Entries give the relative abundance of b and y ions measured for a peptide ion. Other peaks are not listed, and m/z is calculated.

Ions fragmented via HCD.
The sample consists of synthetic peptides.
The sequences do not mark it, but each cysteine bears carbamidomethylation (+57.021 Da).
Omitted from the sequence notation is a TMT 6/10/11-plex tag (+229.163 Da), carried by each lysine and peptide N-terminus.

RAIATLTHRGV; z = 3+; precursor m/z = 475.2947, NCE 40
118.086	4	y_1+
193.639	40	b_1++
229.158	18	b_2++
234.638	12	y_4++
285.161	12	y_5++
285.700	11	b_3++
321.218	17	b_4++
331.209	19	y_3+
371.742	26	b_5++
386.271	12	b_1+
428.284	31	b_6++
457.308	17	b_2+
468.268	45	y_4+
478.808	36	b_7++
547.338	26	b_8++
569.315	100	y_5+
625.388	10	b_9++
641.430	8	b_4+
682.399	39	y_6+
742.477	17	b_5+
783.447	28	y_7+
854.484	15	y_8+
855.561	6	b_6+
956.609	4	b_7+
967.568	5	y_9+
1038.605	7	y_10+

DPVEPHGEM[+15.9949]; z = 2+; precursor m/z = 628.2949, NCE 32
166.053	12	y_1+
295.096	1	y_2+
345.197	27	b_1+
352.117	7	y_3+
442.250	3	b_2+
452.740	21	b_6++
481.251	19	b_7++
489.176	5	y_4+
541.318	17	b_3+
545.772	32	b_8++
586.229	28	y_5+
670.361	100	b_4+
715.272	1	y_6+
767.414	14	b_5+
904.473	14	b_6+
911.393	6	y_8+
961.494	2	b_7+

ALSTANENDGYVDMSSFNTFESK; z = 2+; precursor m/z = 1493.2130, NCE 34
301.207	46	b_1+
376.276	37	y_1+
414.291	51	b_2+
463.308	71	y_2+
501.323	34	b_3+
592.350	34	y_3+
602.371	43	b_4+
673.408	40	b_5+
739.419	34	y_4+
787.451	34	b_6+
840.466	29	y_5+
916.494	43	b_7+
954.509	31	y_6+
1030.537	17	b_8+
1101.578	20	y_7+
1145.564	100	b_9+
1188.610	26	y_8+
1202.585	11	b_10+
1275.642	29	y_9+
1365.648	26	b_11+
1406.682	51	y_10+
1464.717	14	b_12+
1521.709	29	y_11+
1579.744	23	b_13+
1620.778	11	y_12+
1710.784	3	b_14+
1840.862	20	y_14+

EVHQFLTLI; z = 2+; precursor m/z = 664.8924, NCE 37
245.186	3	y_2+
359.213	5	b_1+
362.203	100	b_4++
435.737	45	b_5++
458.281	9	b_2+
492.279	9	b_6++
542.803	2	b_7++
595.340	25	b_3+
723.399	7	b_4+
870.467	3	b_5+

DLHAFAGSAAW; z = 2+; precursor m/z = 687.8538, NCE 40
205.097	42	y_1+
276.134	22	y_2+
345.197	36	b_1+
407.226	100	b_5++
442.745	64	b_6++
458.281	56	b_2+
471.256	42	b_7++
514.772	14	b_8++
595.340	56	b_3+
666.377	44	b_4+
813.446	11	b_5+
884.483	6	b_6+
941.504	3	b_7+

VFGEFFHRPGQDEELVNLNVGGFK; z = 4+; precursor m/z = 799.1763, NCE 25
368.731	4	y_5++
376.276	15	y_1+
425.753	3	y_6++
482.295	2	y_7++
523.344	10	y_2+
539.316	1	y_8++
580.366	22	y_3+
625.338	5	b_8++
635.642	6	b_14+++
637.387	100	y_4+
673.337	13	b_15+++
706.360	15	b_16+++
736.456	17	y_5+
744.374	50	b_17+++
782.069	30	b_18+++
820.083	62	b_19+++
823.917	3	b_12++
850.498	22	y_6+
853.106	43	b_20+++
872.113	10	b_21+++
888.439	2	b_13++
891.120	5	b_22+++
952.960	6	b_14++
963.582	3	y_7+
1009.502	12	b_15++
1059.036	22	b_16++
1077.625	5	y_8+
1116.058	17	b_17++
1172.600	9	b_18++
1229.621	8	b_19++

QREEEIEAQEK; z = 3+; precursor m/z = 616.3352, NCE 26
257.669	2	b_2++
317.192	8	y_3++
322.190	11	b_3++
352.711	8	y_4++
376.276	37	y_1+
386.711	20	b_4++
417.232	3	y_5++
451.232	44	b_5++
505.318	51	y_2+
507.775	25	b_6++
572.296	100	b_7++
607.814	72	b_8++
633.377	39	y_3+
671.844	54	b_9++
704.414	50	y_4+
736.365	37	b_10++
745.388	12	y_10++
833.457	15	y_5+
946.541	12	y_6+
1014.542	5	b_6+
1075.583	6	y_7+
1143.584	7	b_7+
1214.621	4	b_8+

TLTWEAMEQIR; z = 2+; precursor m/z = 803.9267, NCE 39
175.119	87	y_1+
288.203	15	y_2+
331.218	100	b_1+
416.262	41	y_3+
444.302	54	b_2+
545.350	51	b_3+
676.345	9	y_5+
731.429	24	b_4+
747.382	47	y_6+
860.472	47	b_5+
876.424	18	y_7+
931.509	46	b_6+
1062.504	29	y_8+
1163.551	25	y_9+
1191.592	15	b_8+
1276.635	18	y_10+
1319.650	4	b_9+
1432.734	4	b_10+

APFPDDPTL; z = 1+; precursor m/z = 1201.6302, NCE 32
233.150	2	y_2+
301.207	57	b_1+
330.202	19	y_3+
398.260	13	b_2+
445.229	5	y_4+
545.328	51	b_3+
657.309	35	y_6+
757.408	32	b_5+
804.377	6	y_7+
872.435	100	b_6+
901.430	19	y_8+
969.488	1	b_7+
1070.536	3	b_8+

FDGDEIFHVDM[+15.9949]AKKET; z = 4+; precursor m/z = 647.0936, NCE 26
492.266	7	b_2+
511.622	71	y_9+++
560.645	43	y_10+++
591.352	29	y_6++
595.788	86	b_8++
598.339	29	y_11+++
641.353	71	y_12+++
645.322	50	b_9++
648.865	100	y_7++
664.314	43	b_4+
698.400	86	y_8++
698.703	14	y_14+++
702.835	21	b_10++
766.929	50	y_9++
793.357	43	b_5+
840.463	21	y_10++
906.441	36	b_6+
1053.509	36	b_7+

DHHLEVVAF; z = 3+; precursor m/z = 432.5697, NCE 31
166.086	37	y_1+
237.123	6	y_2+
310.161	29	b_3++
345.197	8	b_1+
366.703	21	b_4++
431.224	100	b_5++
480.759	43	b_6++
482.256	19	b_2+
530.293	4	b_7++
619.315	13	b_3+
732.399	2	b_4+
861.442	3	b_5+
960.510	2	b_6+

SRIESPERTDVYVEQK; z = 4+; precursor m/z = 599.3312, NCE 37
237.155	9	b_2++
252.671	1	y_2++
317.202	1	b_1+
358.219	13	b_4++
376.276	33	y_1+
395.558	4	b_8+++
401.735	5	b_5++
429.240	2	b_9+++
467.583	100	b_10+++
473.303	1	b_2+
500.605	9	b_11+++
504.334	34	y_2+
514.782	6	b_7++
554.960	21	b_12+++
587.983	11	b_13+++
592.833	2	b_8++
630.997	15	b_14+++
633.377	41	y_3+
643.357	2	b_9++
673.683	3	b_15+++
683.880	3	y_9++
693.374	12	y_15+++
700.870	21	b_10++
715.430	3	b_4+
732.445	13	y_4+
748.401	3	y_10++
750.404	8	b_11++
796.928	5	y_11++
831.936	14	b_12++
840.444	5	y_12++
881.470	4	b_13++
895.509	6	y_5+
904.965	1	y_13++
945.992	7	b_14++
961.507	1	y_14++
994.577	11	y_6+
1010.021	2	b_15++